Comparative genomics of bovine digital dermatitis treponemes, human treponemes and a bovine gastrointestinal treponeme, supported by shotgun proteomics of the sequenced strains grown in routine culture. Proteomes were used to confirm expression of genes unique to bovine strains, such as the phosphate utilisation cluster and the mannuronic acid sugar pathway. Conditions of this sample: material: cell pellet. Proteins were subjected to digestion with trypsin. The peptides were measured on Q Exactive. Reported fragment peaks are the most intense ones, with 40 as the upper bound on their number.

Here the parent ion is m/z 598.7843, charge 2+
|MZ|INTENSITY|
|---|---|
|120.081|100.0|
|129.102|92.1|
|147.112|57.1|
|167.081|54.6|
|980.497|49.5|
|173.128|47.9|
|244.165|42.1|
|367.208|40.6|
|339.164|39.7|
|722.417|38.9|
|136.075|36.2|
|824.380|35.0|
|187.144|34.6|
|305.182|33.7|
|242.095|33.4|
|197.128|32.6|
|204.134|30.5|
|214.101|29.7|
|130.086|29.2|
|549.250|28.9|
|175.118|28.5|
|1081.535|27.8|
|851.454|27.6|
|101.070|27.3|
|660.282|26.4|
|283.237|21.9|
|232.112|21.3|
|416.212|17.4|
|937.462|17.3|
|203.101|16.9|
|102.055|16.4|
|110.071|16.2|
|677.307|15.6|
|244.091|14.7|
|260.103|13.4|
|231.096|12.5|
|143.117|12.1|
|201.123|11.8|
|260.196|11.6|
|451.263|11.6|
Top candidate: QMLFQDETGK (99%)
Modifications: none | Calculated monoisotopic mass: 1195.5543 Da | Precursor error: -0.2 ppm | Explained intensity: 51% | Bond coverage: 7 of 9 | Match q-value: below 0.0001 | Measured neutral mass: 1195.554 Da | Residues the ladder does not order: Q1-M2, D6-E7
Matched peaks:
120.081: Imm-F
129.102: y1-H2O
147.112: y1
824.380: y7
305.182: y3
242.095: b2-H2O
204.134: y2
130.086: y1-NH3
549.250: y5
101.070: a1
660.282: y6-NH3
232.112: a2
416.212: y4-H2O
937.462: y8
203.101: internal ET-CO
102.055: Imm-E
677.307: y6
244.091: internal QD
260.103: b2
231.096: internal ET
Likely co-fragmented peptide: ITEEGTILYR (2+), giving y1 175.118, y3 451.263, y6 722.417, y7 851.454, y8 980.497